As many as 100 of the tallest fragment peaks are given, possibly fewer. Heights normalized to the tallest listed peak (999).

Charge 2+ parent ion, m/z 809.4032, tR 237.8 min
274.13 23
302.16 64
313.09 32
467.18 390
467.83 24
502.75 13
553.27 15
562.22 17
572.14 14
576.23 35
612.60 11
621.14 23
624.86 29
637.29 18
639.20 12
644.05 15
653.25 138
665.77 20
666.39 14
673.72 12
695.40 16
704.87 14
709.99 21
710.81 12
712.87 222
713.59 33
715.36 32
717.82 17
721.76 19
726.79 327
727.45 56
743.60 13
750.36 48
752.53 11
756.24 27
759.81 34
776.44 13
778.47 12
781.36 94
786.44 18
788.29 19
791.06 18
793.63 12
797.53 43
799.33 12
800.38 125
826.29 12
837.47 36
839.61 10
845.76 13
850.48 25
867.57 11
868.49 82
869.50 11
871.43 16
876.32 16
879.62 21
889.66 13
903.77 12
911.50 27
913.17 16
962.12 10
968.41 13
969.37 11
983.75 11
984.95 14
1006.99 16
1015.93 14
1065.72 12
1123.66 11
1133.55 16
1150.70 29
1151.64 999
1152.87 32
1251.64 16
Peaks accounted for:
* 313.09 = y2
* 467.18 = y4
* 653.25 = y5
* 750.36 = y6
* 837.47 = y7
* 781.36 = b4
* 868.49 = b5
* 1151.64 = b7
* 576.23 = b7++
* 624.86 = b8++
* 726.79 = b10++
* 850.48 = b5-H2O
* 800.38 = precursor-H2O++
* 869.50 = b5 isotope
Candidate: [TMT6plex]-HWLDSPWPGFF
Estimated probability: 0.99
Other possibilities: none
Mods: a TMT 6/10/11-plex tag on the N-terminus | Calculated monoisotopic mass: 1616.7979 Da | Precursor error: -3.7 ppm | Explained intensity: 64% | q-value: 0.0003 | Precursor neutral mass: 1616.792 Da

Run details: Biological source: Rattus norvegicus. Recorded for this sample: strain: Han Wistar (RjHan:WI); time: 12 weeks on diet; diet: CDAA and CSAA animals mixed in one TMT plex. Protein cleavage by trypsin. MS instrument: Orbitrap Fusion Lumos | fragmentation: CID. Fragments were measured at unit resolution, so match them within 0.5 m/z.